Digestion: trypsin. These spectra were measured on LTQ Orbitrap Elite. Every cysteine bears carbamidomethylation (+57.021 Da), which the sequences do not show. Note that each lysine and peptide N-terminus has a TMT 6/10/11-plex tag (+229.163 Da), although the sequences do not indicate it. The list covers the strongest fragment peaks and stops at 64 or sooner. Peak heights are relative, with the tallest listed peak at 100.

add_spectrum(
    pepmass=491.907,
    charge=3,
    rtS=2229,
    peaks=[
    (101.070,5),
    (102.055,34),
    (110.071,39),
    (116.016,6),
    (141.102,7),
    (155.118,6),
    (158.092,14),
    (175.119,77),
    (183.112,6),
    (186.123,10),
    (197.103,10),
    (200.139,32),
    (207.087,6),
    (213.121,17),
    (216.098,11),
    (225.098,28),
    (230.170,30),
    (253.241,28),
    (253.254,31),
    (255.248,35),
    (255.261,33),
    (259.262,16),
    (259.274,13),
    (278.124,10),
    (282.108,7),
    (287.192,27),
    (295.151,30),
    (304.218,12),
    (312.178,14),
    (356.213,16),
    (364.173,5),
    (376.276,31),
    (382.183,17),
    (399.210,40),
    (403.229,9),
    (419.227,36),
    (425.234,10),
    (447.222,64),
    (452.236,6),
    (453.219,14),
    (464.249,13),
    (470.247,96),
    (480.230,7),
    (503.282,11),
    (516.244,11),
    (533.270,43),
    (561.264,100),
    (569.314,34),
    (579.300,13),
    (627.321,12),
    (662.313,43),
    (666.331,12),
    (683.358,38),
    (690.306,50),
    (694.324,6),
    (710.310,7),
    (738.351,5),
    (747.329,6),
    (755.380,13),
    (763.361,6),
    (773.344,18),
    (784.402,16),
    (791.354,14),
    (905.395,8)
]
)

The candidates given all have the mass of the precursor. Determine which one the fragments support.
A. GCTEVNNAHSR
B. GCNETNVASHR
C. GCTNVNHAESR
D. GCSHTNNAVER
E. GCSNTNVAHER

B: GCNETNVASHR. b and y ions that find a matching peak: 5 for A, 13 for B, 4 for C, 4 for D and 3 for E.

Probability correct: 99%
Annotation: 102.06 -> imm(E) | 110.07 -> imm(H) | 158.09 -> y1-NH3+ | 175.12 -> y1+ | 197.10 -> internal-SH-CO | 207.09 -> internal-SH-H2O | 216.10 -> internal-TN | 225.10 -> internal-SH | 230.17 -> intact tag | 287.19 -> b1+ | 295.15 -> y2-NH3+ | 312.18 -> y2+ | 382.18 -> y3-NH3+ | 399.21 -> y3+ | 419.23 -> a2+ | 447.22 -> b2+ | 452.24 -> y4-H2O+ | 453.22 -> y4-NH3+ | 470.25 -> y4+ | 533.27 -> a3+ | 561.26 -> b3+ | 569.31 -> y5+ | 662.31 -> a4+ | 666.33 -> y6-NH3+ | 683.36 -> y6+ | 690.31 -> b4+ | 763.36 -> a5+ | 773.34 -> b5-H2O+ | 784.40 -> y7+ | 791.35 -> b5+ | 905.40 -> b6+